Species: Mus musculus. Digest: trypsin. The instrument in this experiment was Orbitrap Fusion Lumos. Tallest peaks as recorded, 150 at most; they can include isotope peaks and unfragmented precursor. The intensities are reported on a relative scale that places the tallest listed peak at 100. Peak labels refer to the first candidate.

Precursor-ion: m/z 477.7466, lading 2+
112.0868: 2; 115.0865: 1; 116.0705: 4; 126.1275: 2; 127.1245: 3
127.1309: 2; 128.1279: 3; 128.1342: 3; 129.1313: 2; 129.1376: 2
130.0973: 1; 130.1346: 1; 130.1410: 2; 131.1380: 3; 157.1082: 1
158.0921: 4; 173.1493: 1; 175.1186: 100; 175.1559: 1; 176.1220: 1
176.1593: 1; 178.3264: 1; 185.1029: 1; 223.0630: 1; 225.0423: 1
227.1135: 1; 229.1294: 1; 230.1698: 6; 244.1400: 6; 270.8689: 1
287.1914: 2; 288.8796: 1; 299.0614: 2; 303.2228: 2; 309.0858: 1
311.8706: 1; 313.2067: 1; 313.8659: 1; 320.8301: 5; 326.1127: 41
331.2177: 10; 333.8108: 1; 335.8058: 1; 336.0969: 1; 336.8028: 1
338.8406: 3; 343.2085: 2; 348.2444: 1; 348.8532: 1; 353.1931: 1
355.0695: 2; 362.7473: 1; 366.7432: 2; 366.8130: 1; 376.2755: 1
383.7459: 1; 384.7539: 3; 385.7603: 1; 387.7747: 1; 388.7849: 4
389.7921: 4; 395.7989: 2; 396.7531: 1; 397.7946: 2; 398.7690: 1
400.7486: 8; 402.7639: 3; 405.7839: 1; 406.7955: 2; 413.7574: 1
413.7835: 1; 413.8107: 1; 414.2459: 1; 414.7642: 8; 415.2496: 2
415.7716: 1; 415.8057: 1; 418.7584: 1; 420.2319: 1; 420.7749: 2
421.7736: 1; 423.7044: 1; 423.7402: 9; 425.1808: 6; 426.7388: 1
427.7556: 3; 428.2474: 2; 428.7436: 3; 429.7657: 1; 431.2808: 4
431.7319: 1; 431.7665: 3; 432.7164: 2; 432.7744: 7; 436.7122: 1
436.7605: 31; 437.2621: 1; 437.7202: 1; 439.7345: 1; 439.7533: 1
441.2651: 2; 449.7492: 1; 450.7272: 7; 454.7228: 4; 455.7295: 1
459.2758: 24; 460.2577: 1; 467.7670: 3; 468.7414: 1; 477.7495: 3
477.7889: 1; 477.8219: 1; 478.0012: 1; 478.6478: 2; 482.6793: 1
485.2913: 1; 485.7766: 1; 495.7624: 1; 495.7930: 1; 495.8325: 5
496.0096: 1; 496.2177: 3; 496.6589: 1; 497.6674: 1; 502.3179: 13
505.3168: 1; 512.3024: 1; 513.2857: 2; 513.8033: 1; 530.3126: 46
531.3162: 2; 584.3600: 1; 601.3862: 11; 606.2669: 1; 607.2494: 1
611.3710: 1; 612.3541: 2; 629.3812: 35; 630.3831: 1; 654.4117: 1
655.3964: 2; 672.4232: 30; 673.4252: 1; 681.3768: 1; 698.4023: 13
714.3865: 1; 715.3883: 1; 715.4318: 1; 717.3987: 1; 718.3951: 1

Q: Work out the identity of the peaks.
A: 175.1186 is y1 +R, 326.1127 is y2 +C(triox), 425.1808 is y3 +V, 496.2177 is y4 +A, 459.2758 is b3 +(tmt)-AAS, 530.3126 is b4 +A, 629.3812 is b5 +V, 157.1082 is y1-H2O, 158.0921 is y1-NH3, 309.0858 is y2-NH3, 441.2651 is b3-H2O, 512.3024 is b4-H2O, 611.3710 is b5-H2O, 431.2808 is a3, 502.3179 is a4, 601.3862 is a5, 468.7414 is p-H2O^2, 477.7495 is p^2, 112.0868 is imm R-NH3, 230.1698 is whole tag, 126.1275 is reporter ion, 127.1245 is reporter ion, 127.1309 is reporter ion, 128.1279 is reporter ion, 128.1342 is reporter ion, 129.1313 is reporter ion, 129.1376 is reporter ion, 130.1346 is reporter ion, 130.1410 is reporter ion, 131.1380 is reporter ion, 176.1220 is y1 13C, 531.3162 is b4 13C, 630.3831 is b5 13C

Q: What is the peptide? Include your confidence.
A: (tmt)-AASAVC(triox)R
Assignment confidence: highly likely